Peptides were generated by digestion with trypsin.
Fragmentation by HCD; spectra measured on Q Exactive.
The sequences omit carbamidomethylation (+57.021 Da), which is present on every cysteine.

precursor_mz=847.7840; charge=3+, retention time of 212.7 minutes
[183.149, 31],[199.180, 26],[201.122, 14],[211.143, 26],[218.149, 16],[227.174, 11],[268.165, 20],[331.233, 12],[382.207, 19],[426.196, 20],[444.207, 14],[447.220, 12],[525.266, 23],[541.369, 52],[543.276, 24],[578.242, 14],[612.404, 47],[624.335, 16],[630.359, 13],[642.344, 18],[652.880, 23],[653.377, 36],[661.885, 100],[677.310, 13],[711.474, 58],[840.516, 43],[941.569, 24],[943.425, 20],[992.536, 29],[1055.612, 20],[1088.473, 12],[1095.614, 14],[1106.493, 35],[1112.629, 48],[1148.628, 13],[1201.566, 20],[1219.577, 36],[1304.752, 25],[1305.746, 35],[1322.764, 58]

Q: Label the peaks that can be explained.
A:
* 218.149 = y2 +AK
* 331.233 = y3 +I
* 541.369 = y5 +PI
* 612.404 = y6 +A
* 711.474 = y7 +V
* 840.516 = y8 +E
* 941.569 = y9 +T
* 1055.612 = y10 +N
* 1112.629 = y11 +G
* 1322.764 = y13 +PL
* 661.885 = y13++
* 201.122 = b2 +SL
* 444.207 = b5 +GGE
* 543.276 = b6 +V
* 642.344 = b7 +V
* 943.425 = b10 +GED
* 1106.493 = b11 +Y
* 1219.577 = b12 +L
* 1304.752 = y13-H2O
* 1305.746 = y13-NH3
* 652.880 = y13-H2O++
* 653.377 = y13-NH3++
* 426.196 = b5-H2O
* 525.266 = b6-H2O
* 624.335 = b7-H2O
* 1201.566 = b12-H2O
* 183.149 = internal-LP-CO
* 199.180 = internal-II-CO
* 211.143 = internal-LP
* 227.174 = internal-II
* 268.165 = internal-PLG
* 382.207 = internal-PLGN

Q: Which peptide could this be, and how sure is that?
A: SLGGEVVGEDYLPLGNTEVAPIIAK
ID confidence: firm, 99%

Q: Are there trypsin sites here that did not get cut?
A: No.

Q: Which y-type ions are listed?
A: y2, y3, y5, y6, y7, y8, y9, y10, y11 and y13.